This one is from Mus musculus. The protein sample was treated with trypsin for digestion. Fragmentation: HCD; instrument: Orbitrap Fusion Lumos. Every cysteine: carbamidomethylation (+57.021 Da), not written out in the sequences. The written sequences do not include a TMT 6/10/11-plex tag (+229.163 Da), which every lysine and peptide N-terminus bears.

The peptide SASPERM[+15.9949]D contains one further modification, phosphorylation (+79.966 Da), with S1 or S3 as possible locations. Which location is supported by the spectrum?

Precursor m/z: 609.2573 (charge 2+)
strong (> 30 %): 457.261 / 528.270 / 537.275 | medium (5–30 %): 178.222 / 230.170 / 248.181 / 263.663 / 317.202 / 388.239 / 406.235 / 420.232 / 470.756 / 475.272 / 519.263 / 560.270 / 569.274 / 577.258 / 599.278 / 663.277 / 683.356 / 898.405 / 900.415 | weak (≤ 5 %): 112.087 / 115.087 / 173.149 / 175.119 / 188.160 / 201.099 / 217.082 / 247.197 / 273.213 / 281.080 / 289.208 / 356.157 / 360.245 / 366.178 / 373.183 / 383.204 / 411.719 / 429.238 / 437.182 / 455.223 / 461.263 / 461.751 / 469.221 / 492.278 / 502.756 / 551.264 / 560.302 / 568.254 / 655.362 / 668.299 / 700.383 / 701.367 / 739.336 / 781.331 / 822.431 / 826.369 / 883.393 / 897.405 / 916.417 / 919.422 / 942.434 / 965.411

Agreement with b1 at 317.202 and b2 at 388.239 is found for S3 but not for S1. Modified at S3: SAS[+79.9663]PERM[+15.9949]D.

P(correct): 99%
Matched peaks:
immonium R-NH3: 112.087
y2-CH4SO: 217.082
whole tag: 230.170
y2: 281.080
a1: 289.208
b1: 317.202
a2: 360.245
y3-CH4SO: 373.183
int. PER: 383.204
b2: 388.239
b6-H3PO4++: 420.232
y3: 437.182
b3-H3PO4: 457.261
b6++: 469.221
prec-H3PO4++: 560.270
prec-CH4SO++: 577.258
y5-CH4SO: 599.278
y5: 663.277
b5-H3PO4: 683.356
b5: 781.331
b6-H2O: 919.422